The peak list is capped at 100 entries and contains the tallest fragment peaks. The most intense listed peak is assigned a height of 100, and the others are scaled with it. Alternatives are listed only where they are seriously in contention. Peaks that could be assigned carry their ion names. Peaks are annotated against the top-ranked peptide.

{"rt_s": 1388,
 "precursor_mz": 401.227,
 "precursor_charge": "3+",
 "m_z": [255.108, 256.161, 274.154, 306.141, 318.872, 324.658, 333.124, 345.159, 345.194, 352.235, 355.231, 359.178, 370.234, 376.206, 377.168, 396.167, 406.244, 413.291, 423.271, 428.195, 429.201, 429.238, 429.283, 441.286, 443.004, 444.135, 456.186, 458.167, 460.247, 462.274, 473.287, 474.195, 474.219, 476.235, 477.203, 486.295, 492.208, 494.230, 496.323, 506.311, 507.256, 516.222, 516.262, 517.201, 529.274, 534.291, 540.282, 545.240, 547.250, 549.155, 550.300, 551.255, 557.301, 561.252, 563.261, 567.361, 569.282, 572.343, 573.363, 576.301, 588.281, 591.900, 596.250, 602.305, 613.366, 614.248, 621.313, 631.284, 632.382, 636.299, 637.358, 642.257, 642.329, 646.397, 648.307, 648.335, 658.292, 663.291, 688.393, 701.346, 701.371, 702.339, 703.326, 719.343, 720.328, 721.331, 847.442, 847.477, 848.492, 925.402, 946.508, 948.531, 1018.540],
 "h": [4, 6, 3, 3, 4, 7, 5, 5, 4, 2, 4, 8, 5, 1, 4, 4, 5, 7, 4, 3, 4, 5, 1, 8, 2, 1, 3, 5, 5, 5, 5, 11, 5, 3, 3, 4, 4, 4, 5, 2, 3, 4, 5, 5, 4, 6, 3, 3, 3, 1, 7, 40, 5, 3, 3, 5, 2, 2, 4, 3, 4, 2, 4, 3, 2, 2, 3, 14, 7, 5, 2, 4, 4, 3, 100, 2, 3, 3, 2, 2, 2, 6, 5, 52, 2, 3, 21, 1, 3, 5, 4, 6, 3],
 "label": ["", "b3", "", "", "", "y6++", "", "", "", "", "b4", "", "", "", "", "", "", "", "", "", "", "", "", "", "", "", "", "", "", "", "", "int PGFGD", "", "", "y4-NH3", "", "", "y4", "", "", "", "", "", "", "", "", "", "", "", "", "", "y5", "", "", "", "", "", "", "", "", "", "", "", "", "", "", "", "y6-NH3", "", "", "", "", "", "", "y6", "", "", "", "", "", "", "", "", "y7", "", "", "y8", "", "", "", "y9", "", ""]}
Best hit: IAAVKAPGFGDR [99%]
Modifications: none
Bonds covered: 6 of 11
Taxon: Brucella abortus
Order not shown by the fragments: I1-A3, F9-R12

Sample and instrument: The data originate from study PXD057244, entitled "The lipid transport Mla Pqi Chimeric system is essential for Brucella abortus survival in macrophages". Sampled organism(s): Brucella abortus. Conditions of this sample: material: cell lysate; extract: Strep-tag affinity pull-down of MpcA (MagStrep XT beads). The sample was digested using trypsin. MS/MS acquired on timsTOF Pro.